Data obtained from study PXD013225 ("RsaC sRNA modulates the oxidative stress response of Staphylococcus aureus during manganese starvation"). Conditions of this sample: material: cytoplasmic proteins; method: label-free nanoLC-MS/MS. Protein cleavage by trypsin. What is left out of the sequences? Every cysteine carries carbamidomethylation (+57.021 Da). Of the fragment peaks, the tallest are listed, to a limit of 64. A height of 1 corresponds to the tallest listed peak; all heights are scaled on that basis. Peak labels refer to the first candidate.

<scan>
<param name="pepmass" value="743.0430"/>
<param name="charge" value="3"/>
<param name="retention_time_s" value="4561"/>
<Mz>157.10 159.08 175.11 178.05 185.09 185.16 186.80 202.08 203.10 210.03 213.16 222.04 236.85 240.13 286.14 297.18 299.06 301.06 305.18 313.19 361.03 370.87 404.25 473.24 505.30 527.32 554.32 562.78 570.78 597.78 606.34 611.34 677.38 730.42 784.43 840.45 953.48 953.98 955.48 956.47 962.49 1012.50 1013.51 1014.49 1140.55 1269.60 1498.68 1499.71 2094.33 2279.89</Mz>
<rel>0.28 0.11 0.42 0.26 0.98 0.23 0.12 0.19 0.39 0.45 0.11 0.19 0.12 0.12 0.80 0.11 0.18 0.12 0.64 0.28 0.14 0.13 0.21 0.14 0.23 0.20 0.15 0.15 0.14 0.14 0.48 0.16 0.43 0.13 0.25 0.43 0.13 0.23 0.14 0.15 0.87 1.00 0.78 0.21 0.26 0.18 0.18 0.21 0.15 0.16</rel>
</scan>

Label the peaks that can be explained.
159.08 -> int(SA) | 175.11 -> a2+ | 185.09 -> b2-H2O+ | 203.10 -> b2+ | 286.14 -> b3-H2O+ | 305.18 -> y3+ | 313.19 -> int(PSK) | 404.25 -> y4+ | 505.30 -> y5+ | 527.32 -> int(PSKLT) | 570.78 -> y11++ | 606.34 -> y6+ | 677.38 -> y7+ | 840.45 -> y8+ | 953.98 -> y18-NH3++ | 955.48 -> y9+ | 962.49 -> y18++ | 1012.50 -> y10+ | 1140.55 -> y11+ | 1269.60 -> y12+ | 1498.68 -> y14+

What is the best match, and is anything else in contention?
TTTPSKLTQEQGDYATTVSAK
ID confidence: 0.99

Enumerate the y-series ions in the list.
y3, y4, y5, y6, y7, y8, y9, y10, y11, y12, y14 and y18.

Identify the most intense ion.
m/z 1012.50, ion y10+, the last 10 residues (GDYATTVSAK), charge 1+.